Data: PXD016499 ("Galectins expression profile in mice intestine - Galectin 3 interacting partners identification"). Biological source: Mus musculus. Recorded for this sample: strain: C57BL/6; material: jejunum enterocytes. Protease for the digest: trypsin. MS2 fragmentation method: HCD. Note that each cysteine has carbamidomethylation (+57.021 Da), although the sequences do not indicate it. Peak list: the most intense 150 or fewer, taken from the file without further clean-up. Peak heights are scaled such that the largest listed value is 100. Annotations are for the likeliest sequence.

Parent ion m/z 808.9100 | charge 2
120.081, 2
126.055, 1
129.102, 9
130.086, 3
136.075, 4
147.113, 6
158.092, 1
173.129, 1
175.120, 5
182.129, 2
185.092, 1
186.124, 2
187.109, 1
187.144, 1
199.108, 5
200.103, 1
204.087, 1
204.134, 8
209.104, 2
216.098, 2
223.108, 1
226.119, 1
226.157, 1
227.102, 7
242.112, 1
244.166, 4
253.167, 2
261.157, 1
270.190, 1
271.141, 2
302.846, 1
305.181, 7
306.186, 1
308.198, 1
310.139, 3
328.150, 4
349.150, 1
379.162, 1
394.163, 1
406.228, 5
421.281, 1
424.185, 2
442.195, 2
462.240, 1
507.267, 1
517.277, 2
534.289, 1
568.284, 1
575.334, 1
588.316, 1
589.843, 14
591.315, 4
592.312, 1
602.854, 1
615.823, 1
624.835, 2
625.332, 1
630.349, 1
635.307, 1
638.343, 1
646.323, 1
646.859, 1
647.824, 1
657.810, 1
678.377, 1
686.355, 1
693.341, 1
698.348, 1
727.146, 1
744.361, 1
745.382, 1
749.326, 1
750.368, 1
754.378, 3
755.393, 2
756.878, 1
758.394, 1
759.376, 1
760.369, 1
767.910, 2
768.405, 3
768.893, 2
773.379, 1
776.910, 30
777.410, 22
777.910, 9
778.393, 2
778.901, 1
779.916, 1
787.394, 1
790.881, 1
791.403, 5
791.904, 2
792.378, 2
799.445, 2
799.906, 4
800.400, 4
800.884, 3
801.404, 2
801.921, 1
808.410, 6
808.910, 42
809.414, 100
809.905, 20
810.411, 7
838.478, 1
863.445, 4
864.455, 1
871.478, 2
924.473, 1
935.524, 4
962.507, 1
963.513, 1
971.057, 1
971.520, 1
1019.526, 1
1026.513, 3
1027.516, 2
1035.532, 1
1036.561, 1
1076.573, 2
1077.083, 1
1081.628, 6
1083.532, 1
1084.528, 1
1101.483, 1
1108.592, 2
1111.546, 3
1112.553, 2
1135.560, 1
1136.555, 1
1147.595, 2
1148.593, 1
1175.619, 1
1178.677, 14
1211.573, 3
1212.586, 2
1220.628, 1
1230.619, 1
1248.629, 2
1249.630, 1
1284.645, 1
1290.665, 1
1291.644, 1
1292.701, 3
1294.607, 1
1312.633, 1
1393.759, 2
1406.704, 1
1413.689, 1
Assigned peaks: 147.113: y1+, 204.134: y2+, 305.181: y3+, 406.228: y4+, 534.289: y5+, 591.315: y6+, 754.378: y7+, 924.473: y9+, 270.190: b2+, 693.341: b5+, 750.368: b6+, 863.445: b7+, 1026.513: b8+, 1083.532: b9+, 1211.573: b10+, 1312.633: b11+, 1413.689: b12+, 129.102: y1-H2O+, 130.086: y1-NH3+, 186.124: y2-H2O+, 187.109: y2-NH3+, 253.167: b2-NH3+, 799.445: b7-CH4SO+, 962.507: b8-CH4SO+, 1019.526: b9-CH4SO+, 1147.595: b10-CH4SO+, 1294.607: b11-H2O+, 647.824: b11-H2O++, 698.348: b12-H2O++, 1406.704: b13-CH4SO+, 1284.645: a11+, 776.910: p-CH4SO++, 799.906: p-H2O++, 800.400: p-NH3++, 808.910: p++, 349.150: int(YGQ), 120.081: F immonium, 136.075: Y immonium, 306.186: y3+ M+1, 777.410: p-CH4SO++ M+1, 777.910: p-CH4SO++ M+2, 864.455: b7+ M+1, 963.513: b8-CH4SO+ M+1, 1027.516: b8+ M+1, 1084.528: b9+ M+1, 1148.593: b10-CH4SO+ M+1, 1212.586: b10+ M+1
Top hit: LREM[Oxidation]FGLYGQTTGK
How sure: 99%
Theoretical neutral mass: 1615.8028 Da | Error: +1.6 ppm | Explained intensity: 39% | Species: Mus musculus